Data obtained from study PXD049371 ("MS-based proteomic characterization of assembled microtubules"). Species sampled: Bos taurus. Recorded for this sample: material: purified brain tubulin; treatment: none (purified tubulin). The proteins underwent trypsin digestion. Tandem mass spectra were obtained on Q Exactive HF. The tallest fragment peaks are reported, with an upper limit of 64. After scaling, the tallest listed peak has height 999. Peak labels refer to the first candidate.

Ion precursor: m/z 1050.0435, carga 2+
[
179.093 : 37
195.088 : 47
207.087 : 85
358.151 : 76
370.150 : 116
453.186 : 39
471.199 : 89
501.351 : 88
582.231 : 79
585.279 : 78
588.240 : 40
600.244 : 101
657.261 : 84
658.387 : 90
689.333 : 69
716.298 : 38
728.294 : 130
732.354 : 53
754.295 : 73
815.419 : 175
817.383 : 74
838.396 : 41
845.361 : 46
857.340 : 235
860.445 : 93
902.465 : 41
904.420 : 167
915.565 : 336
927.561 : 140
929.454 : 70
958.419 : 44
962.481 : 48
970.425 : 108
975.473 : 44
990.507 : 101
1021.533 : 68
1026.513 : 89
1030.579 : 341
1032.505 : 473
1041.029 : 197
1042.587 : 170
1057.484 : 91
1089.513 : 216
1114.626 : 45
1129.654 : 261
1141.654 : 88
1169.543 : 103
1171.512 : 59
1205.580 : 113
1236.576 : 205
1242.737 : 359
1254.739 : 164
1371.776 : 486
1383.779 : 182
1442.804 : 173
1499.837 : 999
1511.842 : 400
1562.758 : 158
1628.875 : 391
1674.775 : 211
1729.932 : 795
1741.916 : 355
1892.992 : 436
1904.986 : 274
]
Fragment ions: no assignments
Possible peptides: no reliable match